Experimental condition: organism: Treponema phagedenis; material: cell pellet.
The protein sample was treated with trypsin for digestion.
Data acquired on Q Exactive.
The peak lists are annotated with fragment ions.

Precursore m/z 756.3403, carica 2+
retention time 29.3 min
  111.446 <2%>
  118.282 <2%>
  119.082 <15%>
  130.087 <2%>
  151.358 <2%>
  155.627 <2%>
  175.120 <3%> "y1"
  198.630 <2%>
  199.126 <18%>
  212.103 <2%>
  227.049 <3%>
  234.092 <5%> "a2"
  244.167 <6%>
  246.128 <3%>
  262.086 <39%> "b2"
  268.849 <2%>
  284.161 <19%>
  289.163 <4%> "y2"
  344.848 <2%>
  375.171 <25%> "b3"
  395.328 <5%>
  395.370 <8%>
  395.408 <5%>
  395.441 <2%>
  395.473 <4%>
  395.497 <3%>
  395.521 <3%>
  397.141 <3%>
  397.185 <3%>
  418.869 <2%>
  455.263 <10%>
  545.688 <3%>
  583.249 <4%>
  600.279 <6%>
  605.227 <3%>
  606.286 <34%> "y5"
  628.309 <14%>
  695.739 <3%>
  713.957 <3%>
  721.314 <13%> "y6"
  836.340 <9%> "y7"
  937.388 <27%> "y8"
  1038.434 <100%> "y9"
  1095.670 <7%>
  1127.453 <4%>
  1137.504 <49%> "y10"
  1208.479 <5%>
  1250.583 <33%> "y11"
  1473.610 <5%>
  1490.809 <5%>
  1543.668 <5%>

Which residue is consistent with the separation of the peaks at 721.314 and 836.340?
The distance between the peaks is 115.026, which fits the residue mass of aspartate (D), 115.027.

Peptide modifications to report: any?
The answer is yes: carbamidomethylation on C2.

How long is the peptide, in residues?
Length: 13 residues.

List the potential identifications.
TC(+57.02)LVTTDDTSENR
Confidence: confident, 99%

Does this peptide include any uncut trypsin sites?
The peptide contains none.

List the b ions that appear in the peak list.
b2 and b3.

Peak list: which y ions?
y1, y2, y5, y6, y7, y8, y9, y10 and y11.

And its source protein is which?
L-ascorbate 6-phosphate lactonase (ulaG, A0A0B7GSZ2, Treponema phagedenis), residues 195 to 207.